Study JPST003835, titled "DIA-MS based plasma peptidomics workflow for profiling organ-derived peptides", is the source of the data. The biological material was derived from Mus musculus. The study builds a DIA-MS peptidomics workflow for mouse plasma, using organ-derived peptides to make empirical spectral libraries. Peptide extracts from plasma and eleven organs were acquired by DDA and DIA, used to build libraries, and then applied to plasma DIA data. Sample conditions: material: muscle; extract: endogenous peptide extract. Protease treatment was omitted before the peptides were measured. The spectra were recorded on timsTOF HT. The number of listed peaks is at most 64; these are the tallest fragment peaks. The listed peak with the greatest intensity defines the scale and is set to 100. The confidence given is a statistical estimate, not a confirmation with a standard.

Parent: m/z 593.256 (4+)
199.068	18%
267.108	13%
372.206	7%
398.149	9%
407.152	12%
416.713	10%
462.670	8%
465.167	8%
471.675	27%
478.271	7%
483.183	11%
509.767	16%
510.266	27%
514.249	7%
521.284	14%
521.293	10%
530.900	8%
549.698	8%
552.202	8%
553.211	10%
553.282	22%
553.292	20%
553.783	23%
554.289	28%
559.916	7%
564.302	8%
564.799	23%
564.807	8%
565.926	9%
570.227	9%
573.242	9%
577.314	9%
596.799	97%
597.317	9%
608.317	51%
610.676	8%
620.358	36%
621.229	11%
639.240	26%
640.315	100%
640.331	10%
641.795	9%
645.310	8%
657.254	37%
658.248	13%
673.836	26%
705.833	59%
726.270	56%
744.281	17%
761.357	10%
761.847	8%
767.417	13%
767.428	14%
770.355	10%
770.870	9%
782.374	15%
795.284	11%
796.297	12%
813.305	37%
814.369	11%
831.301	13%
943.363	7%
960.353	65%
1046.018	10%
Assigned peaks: b2 at 267.108, b8-H2O²⁺ at 407.152, b4-H2O at 465.167, b9-H2O²⁺ at 471.675, b4 at 483.183, y9²⁺ at 509.767, y10-CH4SO²⁺ at 521.284, b5-H2O at 552.202, y10²⁺ at 553.282, y10²⁺ iso1 at 553.783, y10²⁺ iso2 at 554.289, y11-CH4SO²⁺ at 564.799, y11²⁺ at 596.799, y12-CH4SO²⁺ at 608.317, y5 at 620.358, b6-H2O at 639.240, y12²⁺ at 640.315, b6 at 657.254, y13-CH4SO²⁺ at 673.836, y13²⁺ at 705.833, b7-H2O at 726.270, b7 at 744.281, y14-H2O²⁺ at 761.357, y14-NH3²⁺ at 761.847, y6 at 767.428, y14²⁺ at 770.355, b8-H2O at 813.305, b8 at 831.301, b9 at 960.353
Candidate: HEESSSSSEMSSSGGHFGLKM(ox)R
Chance of being right: 99%
PTMs: oxidation on M21
Matched intensity: 70%
Source protein: Seminal vesicle secretory protein 5 (Svs5, P30933)
Taxon: Mus musculus
Neutral mass: 2368.995 Da